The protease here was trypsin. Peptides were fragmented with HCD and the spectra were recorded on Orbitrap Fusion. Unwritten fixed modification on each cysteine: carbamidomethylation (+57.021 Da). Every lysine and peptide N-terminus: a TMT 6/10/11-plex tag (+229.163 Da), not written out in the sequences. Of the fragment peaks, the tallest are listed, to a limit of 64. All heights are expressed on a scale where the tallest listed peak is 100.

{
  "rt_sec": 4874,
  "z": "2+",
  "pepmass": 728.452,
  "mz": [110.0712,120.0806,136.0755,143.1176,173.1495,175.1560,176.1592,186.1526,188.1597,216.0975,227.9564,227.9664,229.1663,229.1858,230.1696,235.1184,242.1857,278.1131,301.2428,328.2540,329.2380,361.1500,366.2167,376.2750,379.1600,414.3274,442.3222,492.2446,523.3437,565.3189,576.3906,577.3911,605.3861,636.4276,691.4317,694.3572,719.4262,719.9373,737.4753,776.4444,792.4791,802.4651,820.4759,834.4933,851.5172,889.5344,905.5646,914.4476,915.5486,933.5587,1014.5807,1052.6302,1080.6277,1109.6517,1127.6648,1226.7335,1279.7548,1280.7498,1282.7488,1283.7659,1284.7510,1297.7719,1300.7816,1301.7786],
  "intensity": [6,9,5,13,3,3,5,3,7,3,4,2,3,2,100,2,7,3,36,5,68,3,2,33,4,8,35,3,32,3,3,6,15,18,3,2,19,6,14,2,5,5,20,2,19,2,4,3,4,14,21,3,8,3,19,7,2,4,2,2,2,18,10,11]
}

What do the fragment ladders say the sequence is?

Precursor m/z 728.452, charge 2+, neutral mass 1454.889 Da.

Reading the y ions from the C-terminus, with water plus a proton (19.018) as the start:
y1 376.2750: +357.2572 = K(+229.16)
y2 523.3437: +147.0687 = F
y3 636.4276: +113.0839 = L/I
y4 737.4753: +101.0477 = T
y5 851.5172: +114.0419 = N
y6 1014.5807: +163.0635 = Y
y7 1127.6648: +113.0841 = L/I
Gap from the last y ion to MH+: 328.23 = V with the terminal +229.16

For the b series, read from the N-terminus and start from a proton (1.007):
b1 329.2380: +328.2307 = V with the terminal +229.16
b2 442.3222: +113.0842 = L/I
b3 605.3861: +163.0639 = Y
b4 719.4262: +114.0401 = N
b5 820.4759: +101.0497 = T
b6 933.5587: +113.0828 = L/I
b7 1080.6277: +147.0690 = F
Last b -> MH+ - H2O (whole peptide): 357.26 = K(+229.16)

VIYNTLFK, calculated mass 1454.890 Da, is the peptide that was matched. The mass differences alone cannot distinguish L from I.

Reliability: 0.99
Fragment matches: cleaved tag = 230.1696, b1 = 329.2380, a1 = 301.2428, b2 = 442.3222, y1 = 376.2750, y2 = 523.3437, y6 = 1014.5807, b5 = 820.4759, b4 = 719.4262, y5 = 851.5172, y7 = 1127.6648, y3 = 636.4276, b3 = 605.3861, b6 = 933.5587, y4 = 737.4753, immonium F = 120.0806, b7 = 1080.6277, a2 = 414.3274, precursor-NH3²⁺ = 719.9373, a3 = 577.3911, immonium Y = 136.0755, b5-H2O = 802.4651, a5 = 792.4791, b6-H2O = 915.5486, a6 = 905.5646, int. YNT = 379.1600, int. NT = 216.0975, int. IYNT = 492.2446, int. YNT-H2O = 361.1500, y7-H2O = 1109.6517, a4 = 691.4317, int. YN = 278.1131, a7 = 1052.6302, y5-NH3 = 834.4933